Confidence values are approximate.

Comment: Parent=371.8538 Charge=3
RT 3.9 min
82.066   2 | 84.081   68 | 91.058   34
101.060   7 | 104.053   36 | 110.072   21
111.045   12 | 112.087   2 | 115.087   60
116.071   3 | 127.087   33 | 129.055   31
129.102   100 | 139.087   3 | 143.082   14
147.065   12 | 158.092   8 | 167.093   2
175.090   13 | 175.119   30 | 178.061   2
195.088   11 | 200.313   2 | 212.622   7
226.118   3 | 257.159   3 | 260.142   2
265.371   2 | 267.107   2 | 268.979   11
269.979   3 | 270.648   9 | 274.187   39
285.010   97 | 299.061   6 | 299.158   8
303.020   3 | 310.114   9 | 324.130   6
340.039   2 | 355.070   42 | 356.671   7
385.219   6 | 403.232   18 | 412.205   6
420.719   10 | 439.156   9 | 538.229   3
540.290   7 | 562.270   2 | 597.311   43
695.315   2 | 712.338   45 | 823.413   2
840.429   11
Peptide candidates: {"AAMKDGHEVR": 0.99}
PTMs: none
Molecular formula: C45H76N16O15S
Error: -0.1 ppm
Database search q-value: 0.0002
Residues the ladder does not order: none
Assignments:
175.119 y1
274.187 y2
403.232 y3
540.290 y4
270.648 y4++
597.311 y5
299.158 y5++
712.338 y6
356.671 y6++
840.429 y7
420.719 y7++
143.082 b2
158.092 y1-NH3
257.159 y2-NH3
385.219 y3-H2O
695.315 y6-NH3
823.413 y7-NH3
412.205 y7-NH3++
115.087 a2
167.093 int(GH-CO)
195.088 int(GH)
260.142 int(MK)
267.107 int(HE)
310.114 int(DGH)
324.130 int(GHE)
439.156 int(DGHE)
84.081 K-NH3 immonium
104.053 M immonium
110.072 H immonium
112.087 R-NH3 immonium

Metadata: The sample was prepared from Hyphomicrobium sp. MC8b. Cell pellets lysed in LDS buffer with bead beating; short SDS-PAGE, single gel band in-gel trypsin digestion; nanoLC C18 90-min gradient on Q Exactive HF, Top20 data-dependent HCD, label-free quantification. The sample: strain: MC8b; material: cells; medium: mineral minimal medium; time: exponential phase; genome: PRJEB40967. Protease: trypsin. The instrument in this experiment was Q Exactive HF.